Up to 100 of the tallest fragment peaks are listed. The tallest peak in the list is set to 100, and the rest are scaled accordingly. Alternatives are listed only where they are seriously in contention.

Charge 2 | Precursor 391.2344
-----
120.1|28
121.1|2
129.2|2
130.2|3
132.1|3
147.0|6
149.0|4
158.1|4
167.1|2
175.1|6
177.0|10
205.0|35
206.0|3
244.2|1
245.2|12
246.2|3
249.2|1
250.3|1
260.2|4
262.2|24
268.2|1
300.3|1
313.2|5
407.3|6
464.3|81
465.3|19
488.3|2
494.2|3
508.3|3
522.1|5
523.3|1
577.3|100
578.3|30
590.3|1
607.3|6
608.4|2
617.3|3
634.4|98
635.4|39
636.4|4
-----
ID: FGLGFIK
Match confidence: 0.99
Share of listed intensity explained: 70%
Observed mass: 780.454 Da
Fragment matches:
  147.0 y1
  260.2 y2
  407.3 y3
  464.3 y4
  577.3 y5
  634.4 y6
  205.0 b2
  522.1 b5
  130.2 y1-NH3
  177.0 a2
  465.3 y4 13C
  523.3 b5 13C
  578.3 y5 13C

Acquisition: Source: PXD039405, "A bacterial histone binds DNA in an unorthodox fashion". Sample conditions: organism: Bdellovibrio bacteriovorus; material: cells; extract: sucrose gradient top fraction (soluble cytosolic proteins); method: LTQ Orbitrap Velos, CID, 120 min stepped gradient. Proteins were subjected to digestion with trypsin. Fragmentation was carried out by CID. Fragment masses are of low resolution, good to about 0.5 m/z.